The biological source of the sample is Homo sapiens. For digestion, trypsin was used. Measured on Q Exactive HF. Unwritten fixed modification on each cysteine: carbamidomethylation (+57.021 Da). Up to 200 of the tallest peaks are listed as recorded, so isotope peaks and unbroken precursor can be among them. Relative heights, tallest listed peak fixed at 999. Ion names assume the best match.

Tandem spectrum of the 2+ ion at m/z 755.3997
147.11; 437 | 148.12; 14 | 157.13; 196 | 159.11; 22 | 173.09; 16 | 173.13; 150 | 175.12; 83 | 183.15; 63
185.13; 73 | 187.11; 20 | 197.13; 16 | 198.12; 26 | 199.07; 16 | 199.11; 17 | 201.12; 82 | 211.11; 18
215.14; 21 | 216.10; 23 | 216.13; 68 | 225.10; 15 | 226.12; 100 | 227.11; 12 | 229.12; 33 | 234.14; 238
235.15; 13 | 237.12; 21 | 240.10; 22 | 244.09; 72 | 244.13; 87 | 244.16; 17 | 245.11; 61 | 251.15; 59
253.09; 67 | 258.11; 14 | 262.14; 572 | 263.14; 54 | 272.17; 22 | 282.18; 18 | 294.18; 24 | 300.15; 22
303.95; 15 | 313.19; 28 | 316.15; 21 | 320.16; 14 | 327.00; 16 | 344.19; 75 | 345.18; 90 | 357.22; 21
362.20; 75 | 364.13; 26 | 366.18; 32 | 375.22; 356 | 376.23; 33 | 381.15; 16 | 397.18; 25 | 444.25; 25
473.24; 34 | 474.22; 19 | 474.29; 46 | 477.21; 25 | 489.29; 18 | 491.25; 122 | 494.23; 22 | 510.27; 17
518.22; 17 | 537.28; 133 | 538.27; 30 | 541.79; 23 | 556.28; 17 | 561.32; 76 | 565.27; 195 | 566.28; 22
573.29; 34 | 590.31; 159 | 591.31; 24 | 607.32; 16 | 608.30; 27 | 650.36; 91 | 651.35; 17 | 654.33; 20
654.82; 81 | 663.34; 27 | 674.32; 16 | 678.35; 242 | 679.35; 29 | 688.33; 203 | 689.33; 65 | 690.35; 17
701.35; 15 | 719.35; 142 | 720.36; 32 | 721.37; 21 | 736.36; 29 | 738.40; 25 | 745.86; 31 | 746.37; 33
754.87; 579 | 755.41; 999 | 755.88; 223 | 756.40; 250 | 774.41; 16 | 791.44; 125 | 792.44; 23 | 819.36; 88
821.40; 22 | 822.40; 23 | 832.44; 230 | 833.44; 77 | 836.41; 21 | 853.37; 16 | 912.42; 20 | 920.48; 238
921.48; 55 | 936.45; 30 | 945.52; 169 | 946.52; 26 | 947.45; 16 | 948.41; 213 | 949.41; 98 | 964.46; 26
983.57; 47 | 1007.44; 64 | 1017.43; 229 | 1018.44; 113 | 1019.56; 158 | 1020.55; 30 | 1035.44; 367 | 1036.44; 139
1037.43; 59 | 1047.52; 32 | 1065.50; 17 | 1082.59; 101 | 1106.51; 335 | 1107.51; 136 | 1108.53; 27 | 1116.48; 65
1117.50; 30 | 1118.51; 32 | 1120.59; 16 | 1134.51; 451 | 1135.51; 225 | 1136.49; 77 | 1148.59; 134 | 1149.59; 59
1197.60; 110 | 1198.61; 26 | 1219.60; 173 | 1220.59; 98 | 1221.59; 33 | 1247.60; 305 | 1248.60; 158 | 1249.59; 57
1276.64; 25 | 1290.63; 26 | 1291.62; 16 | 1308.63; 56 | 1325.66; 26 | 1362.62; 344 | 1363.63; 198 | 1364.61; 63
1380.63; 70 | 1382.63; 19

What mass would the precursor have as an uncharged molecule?
Take the m/z, subtract 1.00728, multiply what remains by 2, and you get 1508.785 Da.

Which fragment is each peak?
  147.11 y1
  148.12 y1 iso1
  157.13 a2
  185.13 b2
  216.13 y2-H2O
  234.14 y2
  235.15 y2 iso1
  313.19 b3
  344.19 y3-H2O
  345.18 y3-NH3
  362.20 y3
  366.18 int DHL
  381.15 int QDH
  473.24 y4-H2O
  474.22 y4-NH3
  491.25 y4
  494.23 int IQDH
  510.27 b9^2
  537.28 a5
  541.79 y9^2
  565.27 b5
  573.29 y5-NH3
  590.31 y5
  591.31 y5 iso1
  654.33 y11-H2O^2
  654.82 y11-NH3^2
  663.34 y11^2
  678.35 b6
  679.35 b6 iso1
  701.35 y6-H2O
  719.35 y6
  720.36 y6 iso1
  774.41 b7-NH3
  791.44 b7
  792.44 b7 iso1
  832.44 y7
  833.44 y7 iso1
  920.48 b8
  921.48 b8 iso1
  945.52 y8
  1019.56 b9
  1082.59 y9
  1148.59 b10
  1149.59 b10 iso1
  1197.60 y10
  1198.61 y10 iso1
  1276.64 b11
  1308.63 y11-NH3
  1325.66 y11

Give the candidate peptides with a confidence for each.
AIQDHLLEVEQSK
Probability correct: 99%
Close rivals: nothing close

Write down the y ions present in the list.
y1, y2, y3, y4, y5, y6, y7, y8, y9, y10 and y11.

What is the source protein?
Nucleoprotein TPR (TPR, P12270), residues 323 to 335.